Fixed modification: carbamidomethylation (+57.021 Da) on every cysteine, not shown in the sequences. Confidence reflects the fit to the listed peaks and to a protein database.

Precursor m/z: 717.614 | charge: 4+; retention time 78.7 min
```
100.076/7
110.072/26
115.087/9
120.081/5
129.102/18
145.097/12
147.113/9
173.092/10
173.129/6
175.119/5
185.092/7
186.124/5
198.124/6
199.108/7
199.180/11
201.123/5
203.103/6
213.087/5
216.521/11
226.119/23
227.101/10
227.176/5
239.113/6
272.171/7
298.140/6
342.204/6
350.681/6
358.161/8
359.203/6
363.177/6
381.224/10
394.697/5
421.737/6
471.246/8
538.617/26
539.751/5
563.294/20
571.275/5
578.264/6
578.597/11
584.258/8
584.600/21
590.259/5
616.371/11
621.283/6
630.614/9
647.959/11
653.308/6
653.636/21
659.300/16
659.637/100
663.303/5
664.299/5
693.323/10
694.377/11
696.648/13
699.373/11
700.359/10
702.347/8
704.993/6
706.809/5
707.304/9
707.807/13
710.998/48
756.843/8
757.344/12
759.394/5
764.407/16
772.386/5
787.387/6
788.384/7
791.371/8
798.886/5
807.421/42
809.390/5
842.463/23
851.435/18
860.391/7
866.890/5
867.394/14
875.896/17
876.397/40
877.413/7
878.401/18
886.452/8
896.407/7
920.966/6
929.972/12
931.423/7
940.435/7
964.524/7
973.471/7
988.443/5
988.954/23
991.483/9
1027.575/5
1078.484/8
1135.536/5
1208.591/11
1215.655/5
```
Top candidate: ETLEAHGASISGTPEATTSGKPEPVSSVK [probable]
PTMs: none; Formula: C121H199N33O47; Share of listed intensity explained: 26%; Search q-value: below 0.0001; Observed mass: 2866.427 Da
Marked peaks:
- immonium H, 110.07
- y1-H2O+, 129.10
- y1+, 147.11
- a2+, 203.10
- b2-H2O+, 213.09
- internal PEA, 298.14
- y8++, 421.74
- y16+++, 538.62
- y6+, 616.37
- b6-H2O+, 663.30
- y14++, 694.38
- b8-H2O+, 791.37
- y16++, 807.42
- y8+, 842.46
- b18++, 877.41
- b9-H2O+, 878.40
- y18++, 886.45
- b9+, 896.41
- y19-H2O++, 920.97
- y19++, 929.97
- b20-H2O++, 940.44
- b10-H2O+, 991.48
- y10+, 1027.58
- b12-H2O+, 1135.54
- y12+, 1215.66
Probably mixed in: LLDELSPNTAPHK/2 at m/z 717.88, with b2+ 227.18, b3+ 342.20, y3+ 381.22, b4+ 471.25, y7+ 764.41, y8+ 851.44, y9+ 964.52, y11+ 1208.59

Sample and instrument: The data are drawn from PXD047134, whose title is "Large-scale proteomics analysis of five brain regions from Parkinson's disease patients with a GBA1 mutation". Source species: Homo sapiens. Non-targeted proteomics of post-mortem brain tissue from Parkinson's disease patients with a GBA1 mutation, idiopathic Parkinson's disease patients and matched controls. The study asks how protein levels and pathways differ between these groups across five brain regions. Conditions of this sample: material: brain tissue; clinical group: control. Protease used: trypsin. Instrument: Q Exactive HF; fragmentation: HCD.